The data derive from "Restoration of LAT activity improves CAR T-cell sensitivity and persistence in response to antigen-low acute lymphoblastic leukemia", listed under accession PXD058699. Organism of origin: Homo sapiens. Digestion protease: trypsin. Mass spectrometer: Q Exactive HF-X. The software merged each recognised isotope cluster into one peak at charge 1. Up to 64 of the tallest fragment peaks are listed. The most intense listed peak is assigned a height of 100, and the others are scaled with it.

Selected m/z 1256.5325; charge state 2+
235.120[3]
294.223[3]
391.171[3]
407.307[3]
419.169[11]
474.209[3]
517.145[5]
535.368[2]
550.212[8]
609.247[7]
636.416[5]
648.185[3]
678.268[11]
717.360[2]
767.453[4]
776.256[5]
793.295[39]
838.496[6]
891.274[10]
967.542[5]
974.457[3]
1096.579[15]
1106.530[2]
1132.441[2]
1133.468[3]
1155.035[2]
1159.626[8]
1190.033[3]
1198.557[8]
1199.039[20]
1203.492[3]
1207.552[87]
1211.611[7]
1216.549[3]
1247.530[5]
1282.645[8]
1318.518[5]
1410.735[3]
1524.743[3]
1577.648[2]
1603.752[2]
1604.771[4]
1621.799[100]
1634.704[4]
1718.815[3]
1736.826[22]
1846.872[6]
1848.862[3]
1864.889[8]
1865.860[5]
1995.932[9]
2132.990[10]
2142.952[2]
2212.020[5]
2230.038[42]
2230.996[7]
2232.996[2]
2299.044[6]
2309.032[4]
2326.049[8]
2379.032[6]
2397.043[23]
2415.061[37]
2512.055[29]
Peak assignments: {"internal-PH": 235.120, "y2": 294.223, "y3": 407.307, "b4-H3PO4": 419.169, "b4": 517.145, "y4": 535.368, "b5-H3PO4": 550.212, "internal-PHMQD": 609.247, "y5": 636.416, "b5": 648.185, "b6-H3PO4": 678.268, "y6": 767.453, "b7-H3PO4": 793.295, "y7": 838.496, "b7": 891.274, "y8": 967.542, "y9": 1096.579, "y19-H2O^2+": 1106.530, "b10-H3PO4": 1132.441, "b11-H3PO4": 1203.492, "p-H3PO4^2+": 1207.552, "y10": 1211.611, "p-H2O^2+": 1247.530, "y11": 1282.645, "b12-H3PO4": 1318.518, "y13": 1524.743, "y14-NH3": 1604.771, "y14": 1621.799, "y15-H2O": 1718.815, "y15": 1736.826, "y16-H2O": 1846.872, "y16": 1864.889, "y17": 1995.932, "y18": 2132.990, "y19-H2O": 2212.020, "y19": 2230.038, "y20-H3PO4": 2299.044, "y20-H2O": 2379.032, "y20": 2397.043, "p": 2512.055}
Top hit: DS[+79.9663]PHMQDPNQADEEAMTQIIR[+6.0201] [99%]
Mods: phosphorylation on S2 and a heavy SILAC label on R21 | Calculated monoisotopic mass: 2511.0503 Da | Mass error: +0.1 ppm | Cleavages seen: 18 of 20 | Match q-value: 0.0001 | Neutral mass: 2511.050 Da | Order not fixed by the main ion series: N9-Q10, I20-R21